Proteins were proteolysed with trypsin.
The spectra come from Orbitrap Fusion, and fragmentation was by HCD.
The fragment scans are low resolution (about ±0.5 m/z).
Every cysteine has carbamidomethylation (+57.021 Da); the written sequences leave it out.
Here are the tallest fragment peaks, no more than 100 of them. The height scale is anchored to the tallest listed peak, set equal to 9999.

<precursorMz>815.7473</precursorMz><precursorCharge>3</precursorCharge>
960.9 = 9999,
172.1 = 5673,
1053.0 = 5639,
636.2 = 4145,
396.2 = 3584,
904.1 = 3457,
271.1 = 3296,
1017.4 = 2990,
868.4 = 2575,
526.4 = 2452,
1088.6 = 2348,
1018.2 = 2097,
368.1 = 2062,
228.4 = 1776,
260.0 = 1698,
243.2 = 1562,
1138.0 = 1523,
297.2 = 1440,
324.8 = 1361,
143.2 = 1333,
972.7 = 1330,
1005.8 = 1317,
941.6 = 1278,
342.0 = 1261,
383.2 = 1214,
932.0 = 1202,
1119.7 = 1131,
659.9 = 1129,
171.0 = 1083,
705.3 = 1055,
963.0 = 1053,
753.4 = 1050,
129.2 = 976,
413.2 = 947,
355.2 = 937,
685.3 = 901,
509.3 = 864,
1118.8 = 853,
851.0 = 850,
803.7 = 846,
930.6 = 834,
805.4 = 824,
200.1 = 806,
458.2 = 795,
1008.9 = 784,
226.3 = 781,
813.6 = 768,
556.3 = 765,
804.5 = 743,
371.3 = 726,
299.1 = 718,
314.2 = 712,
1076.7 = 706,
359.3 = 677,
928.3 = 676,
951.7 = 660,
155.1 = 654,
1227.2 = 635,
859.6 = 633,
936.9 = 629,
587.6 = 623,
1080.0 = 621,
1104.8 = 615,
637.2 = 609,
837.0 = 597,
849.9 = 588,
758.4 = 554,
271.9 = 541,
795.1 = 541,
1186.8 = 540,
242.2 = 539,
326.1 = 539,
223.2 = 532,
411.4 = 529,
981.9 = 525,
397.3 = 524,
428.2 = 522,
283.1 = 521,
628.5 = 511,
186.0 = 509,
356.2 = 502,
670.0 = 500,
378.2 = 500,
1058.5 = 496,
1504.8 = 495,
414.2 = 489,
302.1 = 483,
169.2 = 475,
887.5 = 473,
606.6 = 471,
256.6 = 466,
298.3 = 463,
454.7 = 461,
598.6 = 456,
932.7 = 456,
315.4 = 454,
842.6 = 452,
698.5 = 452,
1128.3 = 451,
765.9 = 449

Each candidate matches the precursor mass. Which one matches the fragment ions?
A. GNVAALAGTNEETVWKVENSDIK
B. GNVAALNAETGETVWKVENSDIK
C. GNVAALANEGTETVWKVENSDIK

Best fit: B

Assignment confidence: 0.99
Annotated peaks: 129.2 is y1-H2O; 155.1 is b2-NH3; 172.1 is b2; 242.2 is y2-H2O; 243.2 is a3 or y2-NH3; 260.0 is y2; 271.1 is b3; 342.0 is b4; 396.2 is b5-NH3; 397.3 is b5-NH3 isotope; 413.2 is b5; 509.3 is b6-NH3; 526.4 is b6; 659.9 is y11++; 705.3 is y6; 803.7 is y14++; 868.4 is y15++; 932.7 is y8; 941.6 is b10; 960.9 is y17++; 1017.4 is y18++; 1053.0 is y19++; 1118.8 is y9; 1138.0 is y21++; 1504.8 is y13